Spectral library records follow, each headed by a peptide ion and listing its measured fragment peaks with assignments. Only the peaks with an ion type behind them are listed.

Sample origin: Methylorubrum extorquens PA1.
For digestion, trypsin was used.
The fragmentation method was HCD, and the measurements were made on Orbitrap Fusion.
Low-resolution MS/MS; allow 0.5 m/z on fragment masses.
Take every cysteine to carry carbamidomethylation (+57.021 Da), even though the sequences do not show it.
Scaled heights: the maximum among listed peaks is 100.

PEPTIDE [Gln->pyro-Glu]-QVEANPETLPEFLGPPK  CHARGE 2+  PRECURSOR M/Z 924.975
129.07 13 y1-H2O
183.09 17 a2
211.10 27 b2
227.06 17 y2-NH3
340.08 37 b3
341.19 40 y3
383.23 12 a4
398.17 45 y4
411.12 27 b4
525.12 41 b5
526.05 15 b5 13C
884.63 100 y8
997.60 23 y9
998.54 17 y9 13C
1324.80 13 y12
ID confidence: firm